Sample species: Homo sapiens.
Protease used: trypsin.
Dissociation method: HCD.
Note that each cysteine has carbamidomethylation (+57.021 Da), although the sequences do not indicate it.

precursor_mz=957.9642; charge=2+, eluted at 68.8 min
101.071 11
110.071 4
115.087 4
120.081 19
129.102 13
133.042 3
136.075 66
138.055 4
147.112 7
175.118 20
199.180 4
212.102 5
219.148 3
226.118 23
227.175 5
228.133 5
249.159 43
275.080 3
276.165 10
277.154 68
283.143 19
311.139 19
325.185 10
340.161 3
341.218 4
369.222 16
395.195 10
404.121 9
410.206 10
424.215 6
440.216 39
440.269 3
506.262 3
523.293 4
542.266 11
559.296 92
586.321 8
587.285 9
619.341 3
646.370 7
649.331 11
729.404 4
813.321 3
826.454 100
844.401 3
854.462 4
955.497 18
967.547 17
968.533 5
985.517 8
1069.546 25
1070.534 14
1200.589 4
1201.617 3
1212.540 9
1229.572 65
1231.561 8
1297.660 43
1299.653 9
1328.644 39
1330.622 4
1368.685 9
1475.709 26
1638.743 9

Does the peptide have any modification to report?
Nope.

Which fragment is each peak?
175.12 (y1 +R), 276.17 (y2 +T), 559.30 (y4 +PW), 729.40 (y6 +GL), 826.45 (y7 +P), 955.50 (y8 +E), 1069.55 (y9 +N), 1229.57 (y10 +C), 1328.64 (y11 +V), 1475.71 (y12 +F), 277.15 (b2 +YL), 440.22 (b3 +Y), 587.29 (b4 +F), 542.27 (y4-17), 1212.54 (y10-17), 249.16 (a2), 275.08 (int. CN), 283.14 (int. YF-28), 311.14 (int. YF), 404.12 (int. CNE), 410.21 (int. YFV), 523.29 (int. LYFV), 120.08 (imm. F), 133.04 (imm. C(cam)), 136.08 (imm. Y)

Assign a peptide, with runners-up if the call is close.
#1 YLYFVCNEPGLPWTR: 99%

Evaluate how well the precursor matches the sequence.
Since the calculated m/z is 957.9640, the error works out to +0.2 ppm.